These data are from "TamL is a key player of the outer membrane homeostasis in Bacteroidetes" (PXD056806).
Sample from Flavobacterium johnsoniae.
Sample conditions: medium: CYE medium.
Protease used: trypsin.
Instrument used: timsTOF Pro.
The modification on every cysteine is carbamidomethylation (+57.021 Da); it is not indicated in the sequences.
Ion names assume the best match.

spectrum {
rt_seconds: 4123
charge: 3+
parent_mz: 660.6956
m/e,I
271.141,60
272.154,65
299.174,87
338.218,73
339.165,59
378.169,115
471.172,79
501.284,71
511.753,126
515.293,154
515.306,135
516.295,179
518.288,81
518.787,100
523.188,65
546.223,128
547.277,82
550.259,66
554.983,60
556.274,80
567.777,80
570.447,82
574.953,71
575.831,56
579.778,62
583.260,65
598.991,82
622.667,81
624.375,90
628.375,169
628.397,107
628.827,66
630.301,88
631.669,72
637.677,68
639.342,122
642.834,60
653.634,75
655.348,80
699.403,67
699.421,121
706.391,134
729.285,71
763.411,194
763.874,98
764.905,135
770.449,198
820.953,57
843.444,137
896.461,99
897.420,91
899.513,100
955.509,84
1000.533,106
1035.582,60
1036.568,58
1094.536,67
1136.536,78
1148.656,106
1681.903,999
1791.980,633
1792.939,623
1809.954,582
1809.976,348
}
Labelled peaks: y5 at 515.293; y6 +L at 628.375; y7 +A at 699.421; y8 +A at 770.449; y10 +HQ at 1035.582; y10++ at 518.288; y11 +L at 1148.656; y12++ +V at 624.375; y14++ +DY at 763.411; y16 +GV at 1681.903; y17 +Q at 1809.954; b3 +AVQ at 299.174; y17-H2O at 1791.980; y17-NH3 at 1792.939; b4-NH3 at 339.165; internal QAA at 271.141; internal VDY at 378.169; y10++ 13C at 518.787
Peptide matches:
  AVQGVDYVLHQAALGSVPR 0.99
Theoretical neutral mass: 1979.0589 Da
Mass error: +3.1 ppm
Matched intensity: 51%
Bonds covered: 10 of 18
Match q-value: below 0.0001
Precursor neutral mass: 1979.065 Da